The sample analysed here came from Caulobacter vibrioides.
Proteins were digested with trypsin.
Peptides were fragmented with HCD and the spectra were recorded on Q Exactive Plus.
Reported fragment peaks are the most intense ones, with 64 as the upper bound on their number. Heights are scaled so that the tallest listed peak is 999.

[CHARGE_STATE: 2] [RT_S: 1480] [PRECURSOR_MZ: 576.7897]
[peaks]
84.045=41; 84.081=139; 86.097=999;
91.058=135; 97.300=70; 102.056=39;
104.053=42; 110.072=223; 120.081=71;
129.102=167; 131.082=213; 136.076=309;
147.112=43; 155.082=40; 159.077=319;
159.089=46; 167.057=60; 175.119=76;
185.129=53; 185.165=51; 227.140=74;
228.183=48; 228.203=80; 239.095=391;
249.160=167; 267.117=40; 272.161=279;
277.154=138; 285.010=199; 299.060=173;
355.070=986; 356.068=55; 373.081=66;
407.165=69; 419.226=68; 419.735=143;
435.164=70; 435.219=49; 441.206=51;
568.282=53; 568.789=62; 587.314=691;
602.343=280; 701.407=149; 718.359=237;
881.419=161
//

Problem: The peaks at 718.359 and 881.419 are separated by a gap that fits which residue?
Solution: The peaks are 163.060 apart, matching tyrosine (Y) with residue mass 163.063.

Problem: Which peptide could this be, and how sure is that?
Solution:
1. SALYMPASNAK [confident, 99%]

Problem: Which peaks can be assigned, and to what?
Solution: 84.081: K-17 immonium, 86.097: L/I immonium, 104.053: M immonium, 129.102: y1-18, 131.082: a2, 136.076: Y immonium, 147.112: y1, 159.077: b2, 185.129: internal AL, 249.160: internal LY-28, 272.161: b3, 277.154: internal LY, 419.226: y4, 435.219: b4, 441.206: y8(2+), 568.282: p-17(2+), 568.789: p-17(2+) isotope, 587.314: y6, 718.359: y7, 881.419: y8